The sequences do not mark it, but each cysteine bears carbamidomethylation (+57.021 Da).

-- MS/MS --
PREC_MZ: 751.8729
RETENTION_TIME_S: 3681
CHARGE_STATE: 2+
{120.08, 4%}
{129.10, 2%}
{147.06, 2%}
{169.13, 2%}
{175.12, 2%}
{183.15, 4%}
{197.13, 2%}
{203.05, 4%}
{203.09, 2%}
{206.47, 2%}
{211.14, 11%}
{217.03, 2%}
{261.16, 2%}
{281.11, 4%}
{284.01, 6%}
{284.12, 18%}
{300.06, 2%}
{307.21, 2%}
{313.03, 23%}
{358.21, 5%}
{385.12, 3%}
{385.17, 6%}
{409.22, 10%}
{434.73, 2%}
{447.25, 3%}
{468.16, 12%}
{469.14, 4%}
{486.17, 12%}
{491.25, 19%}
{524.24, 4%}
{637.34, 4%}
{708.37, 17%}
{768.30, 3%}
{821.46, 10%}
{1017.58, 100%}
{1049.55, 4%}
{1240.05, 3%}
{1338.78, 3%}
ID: [Acetyl]-PADCPVIAIDSFR [very high]
Modifications: acetylation on the N-terminus
Calculated mass: 1501.7235 Da
Precursor error: +5.1 ppm
Protein: Endoplasmic reticulum resident protein 44 (ERP44, Q9BS26)
Order not fixed by the main ion series: P1-C4, P5-V6, S11-F12
Ions assigned: y9 1017.58, y6 708.37, b4-H2O 468.16, b4 486.17, y3 409.22, y7 821.46, y4 524.24, F immonium 120.08, y5 637.34, y1 175.12, PV-CO internal 169.13, PV internal 197.13

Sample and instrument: The sample was prepared from Homo sapiens. Ions fragmented via HCD.